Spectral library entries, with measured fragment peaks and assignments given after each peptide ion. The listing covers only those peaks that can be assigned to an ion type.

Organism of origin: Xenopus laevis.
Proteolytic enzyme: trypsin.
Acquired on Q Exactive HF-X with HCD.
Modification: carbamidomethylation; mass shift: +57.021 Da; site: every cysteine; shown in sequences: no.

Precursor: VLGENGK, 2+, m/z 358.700
mass: 129.102, rel: 27, annotation: y1-H2O
mass: 130.086, rel: 7, annotation: y1-NH3
mass: 147.113, rel: 14, annotation: y1
mass: 159.076, rel: 4, annotation: internal-GE-CO
mass: 172.072, rel: 4, annotation: internal-NG
mass: 185.165, rel: 76, annotation: a2
mass: 186.124, rel: 3, annotation: y2-H2O
mass: 187.072, rel: 6, annotation: internal-GE
mass: 187.108, rel: 3, annotation: y2-NH3
mass: 204.135, rel: 18, annotation: y2
mass: 213.160, rel: 10, annotation: b2
mass: 301.151, rel: 12, annotation: y3-NH3
mass: 318.178, rel: 30, annotation: y3
mass: 429.210, rel: 4, annotation: y4-H2O
mass: 447.220, rel: 4, annotation: y4
mass: 486.231, rel: 6, annotation: y5-H2O
mass: 487.214, rel: 11, annotation: y5-NH3
mass: 504.241, rel: 100, annotation: y5
mass: 599.318, rel: 3, annotation: y6-H2O
mass: 600.303, rel: 5, annotation: y6-NH3
mass: 617.326, rel: 49, annotation: y6
Confidence: very strong